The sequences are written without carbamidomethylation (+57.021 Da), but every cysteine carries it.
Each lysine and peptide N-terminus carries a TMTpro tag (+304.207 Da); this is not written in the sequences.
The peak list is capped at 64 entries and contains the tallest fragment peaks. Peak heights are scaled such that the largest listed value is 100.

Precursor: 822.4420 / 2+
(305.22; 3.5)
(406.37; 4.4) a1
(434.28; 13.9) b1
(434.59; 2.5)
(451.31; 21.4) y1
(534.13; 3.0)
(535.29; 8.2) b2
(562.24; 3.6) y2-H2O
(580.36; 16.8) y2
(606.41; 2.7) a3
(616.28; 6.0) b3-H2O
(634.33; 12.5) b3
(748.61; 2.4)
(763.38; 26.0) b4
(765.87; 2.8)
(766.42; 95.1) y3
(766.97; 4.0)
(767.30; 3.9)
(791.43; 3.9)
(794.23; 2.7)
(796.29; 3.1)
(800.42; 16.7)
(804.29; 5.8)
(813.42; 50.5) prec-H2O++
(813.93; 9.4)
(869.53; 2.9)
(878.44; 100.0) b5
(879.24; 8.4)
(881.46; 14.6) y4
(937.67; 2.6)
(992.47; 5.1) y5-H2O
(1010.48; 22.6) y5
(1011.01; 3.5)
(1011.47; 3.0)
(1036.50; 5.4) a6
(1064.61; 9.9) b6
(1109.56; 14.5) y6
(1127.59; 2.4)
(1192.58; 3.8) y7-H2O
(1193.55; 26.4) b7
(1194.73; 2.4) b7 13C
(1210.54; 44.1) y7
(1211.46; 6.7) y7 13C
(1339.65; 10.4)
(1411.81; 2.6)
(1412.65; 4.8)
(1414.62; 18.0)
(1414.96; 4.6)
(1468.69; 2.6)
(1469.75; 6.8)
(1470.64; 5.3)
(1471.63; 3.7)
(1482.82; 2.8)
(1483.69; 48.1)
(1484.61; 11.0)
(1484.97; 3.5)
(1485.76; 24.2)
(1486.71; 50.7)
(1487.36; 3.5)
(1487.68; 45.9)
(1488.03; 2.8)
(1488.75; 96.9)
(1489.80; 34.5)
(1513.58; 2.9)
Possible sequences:
1. ETVEDWEK (almost certain)
Modifications: only the fixed ones; Monoisotopic mass: 1642.8699 Da; Explained intensity: 52%; Bonds covered: 7 of 7; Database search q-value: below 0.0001; Protein match: NAD-specific glutamate dehydrogenase, large form (KY5_3163c, A0A291Q8Z4); Location: 206-213; Organism: Streptomyces formicae; Neutral mass: 1642.869 Da

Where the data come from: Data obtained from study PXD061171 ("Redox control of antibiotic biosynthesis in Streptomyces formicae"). Origin (species): Streptomyces formicae. The sample: material: whole-cell biomass; medium: SFM agar; time: 5 days growth. Peptides were generated by digestion with trypsin. Tandem mass spectra were obtained on Orbitrap Eclipse by means of CID fragmentation. Fragment tolerance: 0.5 m/z.